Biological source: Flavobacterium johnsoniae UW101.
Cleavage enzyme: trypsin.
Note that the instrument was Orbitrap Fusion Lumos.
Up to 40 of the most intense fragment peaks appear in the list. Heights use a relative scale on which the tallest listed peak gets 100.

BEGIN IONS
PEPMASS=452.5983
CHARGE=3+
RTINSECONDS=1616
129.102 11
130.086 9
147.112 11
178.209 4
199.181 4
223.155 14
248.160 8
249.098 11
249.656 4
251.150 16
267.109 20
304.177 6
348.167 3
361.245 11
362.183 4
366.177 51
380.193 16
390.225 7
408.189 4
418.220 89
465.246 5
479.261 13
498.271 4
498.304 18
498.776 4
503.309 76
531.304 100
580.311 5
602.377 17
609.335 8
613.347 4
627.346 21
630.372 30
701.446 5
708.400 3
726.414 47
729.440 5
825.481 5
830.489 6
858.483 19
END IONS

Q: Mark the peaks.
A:
* 147.11 = y1 +K
* 248.16 = y2 +T
* 361.25 = y3 +I
* 498.30 = y4 +H
* 249.66 = y4²⁺
* 627.35 = y5 +E
* 726.41 = y6 +V
* 825.48 = y7 +V
* 304.18 = b2 +RF
* 418.22 = b3 +N
* 531.30 = b4 +L
* 630.37 = b5 +V
* 729.44 = b6 +V
* 858.48 = b7 +E
* 498.27 = b8²⁺ +H
* 129.10 = y1-H2O
* 130.09 = y1-NH3
* 609.34 = y5-H2O
* 708.40 = y6-H2O
* 613.35 = b5-NH3
* 390.23 = a3
* 503.31 = a4
* 602.38 = a5
* 701.45 = a6
* 830.49 = a7
* 223.16 = int HI-CO
* 249.10 = int EH-H2O
* 251.15 = int HI
* 267.11 = int EH
* 348.17 = int VEH-H2O
* 362.18 = int EHI-H2O
* 366.18 = int VEH
* 380.19 = int EHI
* 465.25 = int VVEH
* 479.26 = int VEHI
* 498.78 = b8²⁺ iso1

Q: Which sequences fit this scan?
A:
#1 RFNLVVEHITK: confident

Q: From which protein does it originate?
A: RagB/SusD domain protein (Fjoh_2893, A5FFU9), residues 446 to 456.